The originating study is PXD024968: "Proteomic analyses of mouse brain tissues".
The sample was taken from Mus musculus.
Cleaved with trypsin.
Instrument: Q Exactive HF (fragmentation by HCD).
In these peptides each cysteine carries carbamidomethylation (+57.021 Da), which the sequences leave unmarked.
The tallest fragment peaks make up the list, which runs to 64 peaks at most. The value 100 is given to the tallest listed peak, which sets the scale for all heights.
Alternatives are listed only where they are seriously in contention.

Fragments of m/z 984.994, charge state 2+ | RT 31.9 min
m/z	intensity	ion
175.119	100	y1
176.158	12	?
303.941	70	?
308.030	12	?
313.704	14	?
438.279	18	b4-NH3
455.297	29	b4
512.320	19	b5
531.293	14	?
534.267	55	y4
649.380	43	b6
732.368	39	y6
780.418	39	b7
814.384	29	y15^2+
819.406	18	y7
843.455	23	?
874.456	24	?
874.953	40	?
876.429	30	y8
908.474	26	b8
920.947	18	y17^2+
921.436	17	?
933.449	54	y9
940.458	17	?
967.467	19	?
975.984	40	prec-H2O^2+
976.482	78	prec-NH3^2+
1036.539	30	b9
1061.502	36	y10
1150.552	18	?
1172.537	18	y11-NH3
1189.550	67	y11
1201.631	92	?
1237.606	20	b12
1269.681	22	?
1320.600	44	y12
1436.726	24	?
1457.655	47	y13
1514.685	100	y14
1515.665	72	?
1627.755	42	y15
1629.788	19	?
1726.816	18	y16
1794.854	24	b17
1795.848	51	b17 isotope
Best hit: KNVLGHMQQGGSPTPFDR, secure, 99%
Modified residues: none
Formula: C84H133N27O26S
Theoretical neutral mass: 1967.9636 Da
Bond coverage: 14 of 17
Protein: ATP-dependent 6-phosphofructokinase, muscle type (Pfkm, P47857)
Organism: Mus musculus
Observed mass: 1967.973 Da